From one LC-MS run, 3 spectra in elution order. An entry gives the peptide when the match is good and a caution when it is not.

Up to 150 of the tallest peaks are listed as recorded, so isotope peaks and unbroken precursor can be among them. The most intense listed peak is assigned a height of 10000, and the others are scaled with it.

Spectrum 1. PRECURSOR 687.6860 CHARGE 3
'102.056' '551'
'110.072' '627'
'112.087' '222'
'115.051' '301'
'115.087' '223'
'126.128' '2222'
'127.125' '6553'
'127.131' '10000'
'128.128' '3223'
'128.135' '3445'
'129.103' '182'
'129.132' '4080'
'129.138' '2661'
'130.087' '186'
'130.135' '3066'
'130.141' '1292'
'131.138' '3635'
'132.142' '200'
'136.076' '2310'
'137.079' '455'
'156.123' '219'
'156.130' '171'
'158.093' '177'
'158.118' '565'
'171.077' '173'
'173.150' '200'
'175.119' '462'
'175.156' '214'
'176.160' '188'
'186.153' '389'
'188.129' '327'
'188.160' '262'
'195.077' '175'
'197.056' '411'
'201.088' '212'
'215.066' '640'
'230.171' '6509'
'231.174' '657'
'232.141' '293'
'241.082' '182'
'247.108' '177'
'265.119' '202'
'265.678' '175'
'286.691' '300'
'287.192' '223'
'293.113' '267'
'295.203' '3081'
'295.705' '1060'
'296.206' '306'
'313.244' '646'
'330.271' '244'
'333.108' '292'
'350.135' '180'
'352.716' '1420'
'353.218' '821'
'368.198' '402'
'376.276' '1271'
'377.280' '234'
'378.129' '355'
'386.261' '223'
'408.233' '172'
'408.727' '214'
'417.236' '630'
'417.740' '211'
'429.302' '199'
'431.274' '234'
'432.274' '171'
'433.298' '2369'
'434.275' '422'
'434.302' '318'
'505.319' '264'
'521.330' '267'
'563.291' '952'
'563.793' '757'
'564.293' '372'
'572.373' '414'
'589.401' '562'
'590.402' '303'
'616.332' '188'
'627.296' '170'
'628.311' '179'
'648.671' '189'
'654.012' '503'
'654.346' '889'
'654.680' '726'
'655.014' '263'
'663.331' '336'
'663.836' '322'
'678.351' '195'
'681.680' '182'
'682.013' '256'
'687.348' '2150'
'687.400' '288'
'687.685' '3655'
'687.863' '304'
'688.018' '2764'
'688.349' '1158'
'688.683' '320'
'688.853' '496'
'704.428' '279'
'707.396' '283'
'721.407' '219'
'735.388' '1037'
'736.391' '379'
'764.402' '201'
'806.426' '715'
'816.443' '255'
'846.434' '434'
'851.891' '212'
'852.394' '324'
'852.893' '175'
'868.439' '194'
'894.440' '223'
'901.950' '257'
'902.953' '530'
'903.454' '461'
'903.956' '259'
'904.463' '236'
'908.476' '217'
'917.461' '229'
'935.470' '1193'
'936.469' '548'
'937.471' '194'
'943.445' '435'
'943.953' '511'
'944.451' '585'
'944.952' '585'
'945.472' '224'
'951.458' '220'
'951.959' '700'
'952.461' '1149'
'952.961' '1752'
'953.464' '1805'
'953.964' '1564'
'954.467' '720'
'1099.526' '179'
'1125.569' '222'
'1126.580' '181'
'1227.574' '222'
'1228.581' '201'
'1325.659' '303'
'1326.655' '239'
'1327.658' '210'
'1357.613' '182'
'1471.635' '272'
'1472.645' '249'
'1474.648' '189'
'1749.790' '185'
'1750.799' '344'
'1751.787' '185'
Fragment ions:
376.276	y(1) +K[TMT6plex]
433.298	y(2) +G
589.401	y(3) +R
295.203	y(3)++
704.428	y(4) +D
352.716	y(4)++
417.236	y(5)++ +E
1125.569	y(7) +YE
563.291	y(7)++
1325.659	y(9) +AE
663.331	y(9)++
735.388	b(3) +[TMT6plex]-NYK[Succinyl]
368.198	b(3)++
806.426	b(4) +A
935.470	b(5) +E
1227.574	b(7) +YE
1471.635	b(9) +ED
572.373	y(3)-NH3
286.691	y(3)-NH3++
816.443	y(5)-NH3
408.233	y(5)-H2O++
408.727	y(5)-NH3++
917.461	b(5)-H2O
707.396	a(3)
681.680	parent-NH3+++
687.348	parent+++
201.088	AE internal
265.119	EY-CO internal
293.113	EY internal
102.056	imm E
112.087	imm R-NH3
136.076	imm Y
230.171	whole tag
126.128	tag reporter
127.125	tag reporter
127.131	tag reporter
128.128	tag reporter
128.135	tag reporter
129.132	tag reporter
129.138	tag reporter
130.135	tag reporter
130.141	tag reporter
131.138	tag reporter
132.142	tag reporter isotope
137.079	imm Y isotope
231.174	whole tag isotope
287.192	y(3)-NH3++ isotope
295.705	y(3)++ isotope
296.206	y(3)++ 2nd isotope
353.218	y(4)++ isotope
377.280	y(1) isotope
417.740	y(5)++ isotope
434.302	y(2) isotope
563.793	y(7)++ isotope
564.293	y(7)++ 2nd isotope
590.402	y(3) isotope
663.836	y(9)++ isotope
682.013	parent-NH3+++ isotope
687.685	parent+++ isotope
688.018	parent+++ 2nd isotope
688.349	parent+++ 3rd isotope
736.391	b(3) isotope
936.469	b(5) isotope
937.471	b(5) 2nd isotope
1126.580	y(7) isotope
1228.581	b(7) isotope
1326.655	y(9) isotope
1327.658	y(9) 2nd isotope
1472.645	b(9) isotope
Interpretation: [TMT6plex]-NYK[Succinyl]AEYEEDRGK[TMT6plex] with an M+1 precursor - very likely, 90%

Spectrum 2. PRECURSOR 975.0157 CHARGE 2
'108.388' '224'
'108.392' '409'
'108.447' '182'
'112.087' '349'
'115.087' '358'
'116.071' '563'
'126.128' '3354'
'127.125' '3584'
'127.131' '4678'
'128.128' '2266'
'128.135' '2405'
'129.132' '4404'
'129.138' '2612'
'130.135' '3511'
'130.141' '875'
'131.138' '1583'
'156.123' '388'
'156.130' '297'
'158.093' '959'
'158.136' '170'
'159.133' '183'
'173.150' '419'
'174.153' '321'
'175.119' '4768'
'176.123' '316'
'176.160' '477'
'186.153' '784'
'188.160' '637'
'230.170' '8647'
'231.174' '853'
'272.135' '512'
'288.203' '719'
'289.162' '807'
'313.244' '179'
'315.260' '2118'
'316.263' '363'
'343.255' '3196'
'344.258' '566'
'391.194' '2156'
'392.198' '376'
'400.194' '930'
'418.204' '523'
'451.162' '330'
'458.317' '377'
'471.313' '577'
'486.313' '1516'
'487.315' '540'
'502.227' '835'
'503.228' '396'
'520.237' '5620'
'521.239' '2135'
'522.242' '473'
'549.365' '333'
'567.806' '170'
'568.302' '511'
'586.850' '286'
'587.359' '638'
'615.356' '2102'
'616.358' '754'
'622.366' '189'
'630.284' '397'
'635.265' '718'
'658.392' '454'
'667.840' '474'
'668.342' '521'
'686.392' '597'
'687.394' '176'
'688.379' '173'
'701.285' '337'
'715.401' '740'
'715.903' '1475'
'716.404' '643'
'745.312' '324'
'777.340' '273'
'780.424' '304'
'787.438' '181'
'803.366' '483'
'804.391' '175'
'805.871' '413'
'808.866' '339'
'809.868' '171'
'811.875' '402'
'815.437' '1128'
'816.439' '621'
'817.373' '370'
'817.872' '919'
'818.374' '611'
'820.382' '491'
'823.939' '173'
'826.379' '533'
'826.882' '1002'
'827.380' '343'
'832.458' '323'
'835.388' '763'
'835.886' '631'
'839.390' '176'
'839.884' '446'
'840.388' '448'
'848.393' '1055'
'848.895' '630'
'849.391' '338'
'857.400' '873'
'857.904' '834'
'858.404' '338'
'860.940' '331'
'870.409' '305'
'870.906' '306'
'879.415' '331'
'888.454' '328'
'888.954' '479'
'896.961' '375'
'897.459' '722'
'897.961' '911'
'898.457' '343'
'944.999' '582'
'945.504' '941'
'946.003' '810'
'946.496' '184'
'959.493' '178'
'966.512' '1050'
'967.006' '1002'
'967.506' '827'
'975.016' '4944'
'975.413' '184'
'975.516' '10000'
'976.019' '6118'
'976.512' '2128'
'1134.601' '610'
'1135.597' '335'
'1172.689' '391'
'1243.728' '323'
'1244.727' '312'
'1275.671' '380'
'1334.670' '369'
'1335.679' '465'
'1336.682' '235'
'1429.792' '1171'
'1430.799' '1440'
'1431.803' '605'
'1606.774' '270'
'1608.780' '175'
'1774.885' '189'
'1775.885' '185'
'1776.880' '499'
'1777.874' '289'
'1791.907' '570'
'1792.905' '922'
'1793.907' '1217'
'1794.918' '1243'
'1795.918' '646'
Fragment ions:
175.119	y(1) +R
391.194	y(3) +SE
520.237	y(4) +E
635.265	y(5) +D
777.340	y(7) +AA
1134.601	y(8) +K[TMT6plex]
567.806	y(8)++
1334.670	y(10) +AE
667.840	y(10)++
1606.774	y(12) +E[Methyl]E
343.255	b(1) +[TMT6plex]-L
486.313	b(2) +E[Methyl]
615.356	b(3) +E
686.392	b(4) +A
815.437	b(5) +E
1172.689	b(6) +K[TMT6plex]
586.850	b(6)++
1243.728	b(7) +A
622.366	b(7)++
1429.792	b(9) +AD
715.401	b(9)++
158.093	y(1)-NH3
502.227	y(4)-H2O
315.260	a(1)
458.317	a(2)
587.359	a(3)
787.438	a(5)
966.512	parent-NH3++
975.016	parent++
112.087	imm R-NH3
230.170	whole tag
126.128	tag reporter
127.125	tag reporter
127.131	tag reporter
128.128	tag reporter
128.135	tag reporter
129.132	tag reporter
129.138	tag reporter
130.135	tag reporter
130.141	tag reporter
131.138	tag reporter
176.123	y(1) isotope
231.174	whole tag isotope
316.263	a(1) isotope
344.258	b(1) isotope
392.198	y(3) isotope
487.315	b(2) isotope
503.228	y(4)-H2O isotope
521.239	y(4) isotope
522.242	y(4) 2nd isotope
616.358	b(3) isotope
668.342	y(10)++ isotope
687.394	b(4) isotope
816.439	b(5) isotope
967.006	parent-NH3++ isotope
967.506	parent-NH3++ 2nd isotope
975.516	parent++ isotope
976.019	parent++ 2nd isotope
976.512	parent++ 3rd isotope
1135.597	y(8) isotope
1244.727	b(7) isotope
1335.679	y(10) isotope
1336.682	y(10) 2nd isotope
1430.799	b(9) isotope
1431.803	b(9) 2nd isotope
Interpretation: [TMT6plex]-LE[Methyl]EAEK[TMT6plex]AADESER - very likely, 90%

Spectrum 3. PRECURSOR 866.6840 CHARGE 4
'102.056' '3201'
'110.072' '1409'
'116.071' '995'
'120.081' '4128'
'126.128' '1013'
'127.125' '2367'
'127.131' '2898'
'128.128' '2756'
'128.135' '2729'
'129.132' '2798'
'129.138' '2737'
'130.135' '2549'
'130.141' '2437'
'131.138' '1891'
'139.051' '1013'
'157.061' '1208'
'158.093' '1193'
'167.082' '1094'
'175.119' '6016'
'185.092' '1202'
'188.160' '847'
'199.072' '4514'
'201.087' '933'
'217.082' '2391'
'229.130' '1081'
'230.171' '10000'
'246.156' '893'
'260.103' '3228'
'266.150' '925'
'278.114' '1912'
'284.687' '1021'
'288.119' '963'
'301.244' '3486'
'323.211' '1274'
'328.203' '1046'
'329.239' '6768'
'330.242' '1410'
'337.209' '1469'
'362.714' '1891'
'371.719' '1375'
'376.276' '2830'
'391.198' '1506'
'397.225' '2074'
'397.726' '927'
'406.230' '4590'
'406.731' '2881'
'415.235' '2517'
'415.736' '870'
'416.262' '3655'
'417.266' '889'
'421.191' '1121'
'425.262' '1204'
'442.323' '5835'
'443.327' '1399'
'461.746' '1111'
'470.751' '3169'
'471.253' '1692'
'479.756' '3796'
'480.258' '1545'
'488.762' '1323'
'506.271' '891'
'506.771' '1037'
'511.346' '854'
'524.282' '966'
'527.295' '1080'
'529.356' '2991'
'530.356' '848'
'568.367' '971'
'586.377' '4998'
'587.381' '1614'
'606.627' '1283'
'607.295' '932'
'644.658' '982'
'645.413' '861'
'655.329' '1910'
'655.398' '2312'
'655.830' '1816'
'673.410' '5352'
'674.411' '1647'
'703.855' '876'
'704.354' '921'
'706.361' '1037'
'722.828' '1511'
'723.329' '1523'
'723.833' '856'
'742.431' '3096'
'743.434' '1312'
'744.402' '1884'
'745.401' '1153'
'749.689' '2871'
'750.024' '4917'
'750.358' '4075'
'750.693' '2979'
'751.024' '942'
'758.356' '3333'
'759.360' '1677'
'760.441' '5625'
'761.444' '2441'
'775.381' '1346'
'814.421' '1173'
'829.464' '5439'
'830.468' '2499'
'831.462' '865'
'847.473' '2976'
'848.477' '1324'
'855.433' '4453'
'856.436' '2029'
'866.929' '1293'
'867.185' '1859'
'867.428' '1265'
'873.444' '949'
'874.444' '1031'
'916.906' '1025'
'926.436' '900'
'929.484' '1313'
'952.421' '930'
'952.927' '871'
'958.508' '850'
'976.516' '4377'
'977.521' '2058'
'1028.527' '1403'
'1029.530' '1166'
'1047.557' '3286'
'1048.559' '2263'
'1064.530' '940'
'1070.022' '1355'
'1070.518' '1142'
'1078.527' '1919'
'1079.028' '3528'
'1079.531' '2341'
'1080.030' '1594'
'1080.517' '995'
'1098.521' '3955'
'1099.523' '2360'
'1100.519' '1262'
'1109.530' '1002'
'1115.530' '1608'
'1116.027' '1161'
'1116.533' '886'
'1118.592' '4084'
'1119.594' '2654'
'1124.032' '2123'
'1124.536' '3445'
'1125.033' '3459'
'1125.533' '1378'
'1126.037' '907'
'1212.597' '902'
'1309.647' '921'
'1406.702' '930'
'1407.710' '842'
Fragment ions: none
Interpretation: not identified

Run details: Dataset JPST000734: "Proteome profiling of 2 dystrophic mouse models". This one is from Mus musculus. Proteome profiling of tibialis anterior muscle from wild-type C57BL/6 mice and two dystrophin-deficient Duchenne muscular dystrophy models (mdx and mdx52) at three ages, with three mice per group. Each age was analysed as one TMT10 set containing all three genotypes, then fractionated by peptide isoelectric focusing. Protease: trypsin. The peptide ions were fragmented by HCD; the mass spectrometer was Q Exactive.